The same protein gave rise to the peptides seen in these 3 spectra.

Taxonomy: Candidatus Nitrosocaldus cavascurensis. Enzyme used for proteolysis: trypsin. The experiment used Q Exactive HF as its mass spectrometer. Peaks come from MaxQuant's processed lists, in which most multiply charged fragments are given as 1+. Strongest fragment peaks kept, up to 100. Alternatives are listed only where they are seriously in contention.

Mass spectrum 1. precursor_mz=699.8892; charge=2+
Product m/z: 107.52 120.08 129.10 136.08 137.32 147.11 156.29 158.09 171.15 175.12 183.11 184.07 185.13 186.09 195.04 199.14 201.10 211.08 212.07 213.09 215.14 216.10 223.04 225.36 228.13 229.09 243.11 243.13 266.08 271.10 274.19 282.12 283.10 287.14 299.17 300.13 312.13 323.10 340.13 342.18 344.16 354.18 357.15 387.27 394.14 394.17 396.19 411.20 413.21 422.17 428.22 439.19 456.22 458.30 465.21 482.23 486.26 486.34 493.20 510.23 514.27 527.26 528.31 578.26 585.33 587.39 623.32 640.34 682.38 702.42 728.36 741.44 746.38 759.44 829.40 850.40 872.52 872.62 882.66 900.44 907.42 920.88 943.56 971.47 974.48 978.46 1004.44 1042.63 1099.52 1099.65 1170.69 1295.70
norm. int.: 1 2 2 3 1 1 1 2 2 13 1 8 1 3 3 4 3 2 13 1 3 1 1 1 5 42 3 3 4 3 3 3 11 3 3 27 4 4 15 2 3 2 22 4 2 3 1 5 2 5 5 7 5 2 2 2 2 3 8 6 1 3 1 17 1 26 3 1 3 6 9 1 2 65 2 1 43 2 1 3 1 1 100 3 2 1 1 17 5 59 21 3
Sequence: NNAGVAIGDTVIVR 99%
Annotation:
mz,ion
943.56,y9
759.44,y7
1099.65,y11
872.52,y8
229.09,b2
300.13,b3
587.39,y5
357.15,b4
1170.69,y12
1042.63,y10
340.13,b4-NH3
175.12,y1
212.07,b2-NH3
283.10,b3-NH3
439.19,b5-NH3
510.23,b6-NH3
702.42,y6
428.22,a5
456.22,b5
228.13,int. AGV
387.27,y3
299.17,int. AGVA
186.09,int. NA
623.32,b7-NH3
274.19,y2
527.26,b6
243.11,int. NAG
201.10,a2
486.34,y4
282.12,b3-H2O
342.18,int. NAGV
158.09,y1-NH3
211.08,b2-H2O
640.34,b7
185.13,int. AI

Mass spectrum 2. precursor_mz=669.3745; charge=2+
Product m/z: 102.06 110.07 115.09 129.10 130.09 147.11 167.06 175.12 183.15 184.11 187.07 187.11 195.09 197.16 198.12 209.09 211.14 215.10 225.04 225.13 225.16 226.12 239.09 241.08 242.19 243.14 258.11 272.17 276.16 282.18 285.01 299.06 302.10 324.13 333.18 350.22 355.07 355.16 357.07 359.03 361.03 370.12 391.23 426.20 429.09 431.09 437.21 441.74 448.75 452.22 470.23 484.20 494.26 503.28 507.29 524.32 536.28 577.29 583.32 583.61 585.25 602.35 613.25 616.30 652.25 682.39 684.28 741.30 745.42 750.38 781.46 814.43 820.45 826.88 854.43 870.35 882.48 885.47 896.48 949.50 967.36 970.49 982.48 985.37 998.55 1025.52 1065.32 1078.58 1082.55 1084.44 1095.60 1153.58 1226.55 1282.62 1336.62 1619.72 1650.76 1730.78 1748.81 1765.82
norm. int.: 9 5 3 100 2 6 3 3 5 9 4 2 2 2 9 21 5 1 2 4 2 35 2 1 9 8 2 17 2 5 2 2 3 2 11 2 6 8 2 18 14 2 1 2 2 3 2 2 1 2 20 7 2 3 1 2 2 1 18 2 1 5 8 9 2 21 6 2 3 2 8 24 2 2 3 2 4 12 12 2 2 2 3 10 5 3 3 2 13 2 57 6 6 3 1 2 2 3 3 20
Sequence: NKPLAPDVNLEK 99%
Annotation:
mz,ion
129.10,y1-H2O
1095.60,y10
226.12,b2-NH3
814.43,y7
885.47,y8
102.06,imm(E)
243.14,b2
147.11,y1
282.18,int. PLA
602.35,y5
998.55,y9
225.13,b2-H2O
503.28,y4
130.09,y1-NH3
426.20,int. PDVN
524.32,b5
276.16,y2
1078.58,y10-NH3
494.26,int. PLAPD
507.29,b5-NH3

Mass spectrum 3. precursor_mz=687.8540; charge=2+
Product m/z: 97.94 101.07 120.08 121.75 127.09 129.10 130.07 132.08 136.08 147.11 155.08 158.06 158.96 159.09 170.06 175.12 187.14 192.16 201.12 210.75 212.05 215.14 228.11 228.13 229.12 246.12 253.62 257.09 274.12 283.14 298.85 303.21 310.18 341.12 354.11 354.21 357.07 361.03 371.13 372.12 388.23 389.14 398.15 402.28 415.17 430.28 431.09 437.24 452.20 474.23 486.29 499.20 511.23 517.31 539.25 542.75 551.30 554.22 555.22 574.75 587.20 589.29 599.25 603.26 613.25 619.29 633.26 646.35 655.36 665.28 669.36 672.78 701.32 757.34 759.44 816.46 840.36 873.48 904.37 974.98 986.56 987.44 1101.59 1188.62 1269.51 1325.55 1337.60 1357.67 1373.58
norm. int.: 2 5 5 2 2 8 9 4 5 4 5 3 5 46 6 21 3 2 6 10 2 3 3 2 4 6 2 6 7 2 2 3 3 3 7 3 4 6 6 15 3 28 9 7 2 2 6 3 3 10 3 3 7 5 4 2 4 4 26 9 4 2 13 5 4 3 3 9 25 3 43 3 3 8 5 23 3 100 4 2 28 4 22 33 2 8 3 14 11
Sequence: WSDIGGLEDVKR 99%
Annotation:
mz,ion
873.48,y8
159.09,imm(W)
1188.62,y11
986.56,y9
389.14,b3
816.46,y7
1101.59,y10
175.12,y1
646.35,y5
402.28,y3
274.12,b2
201.12,int. DI-CO
371.13,b3-H2O
246.12,a2
759.44,y6
517.31,y4
229.12,int. DI
551.30,y10²⁺
437.24,y8²⁺
303.21,y2
228.13,int. IGG

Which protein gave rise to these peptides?
Cell division cycle protein 48 homolog AF_1297 (NCAV_1715, A0A2K5ATA1).

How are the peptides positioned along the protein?
NNAGVAIGDTVIVR (74-87), WSDIGGLEDVKR (450-461), NKPLAPDVNLEK (635-646).

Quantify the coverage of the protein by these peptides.
Covered residues: 38/723 (5%).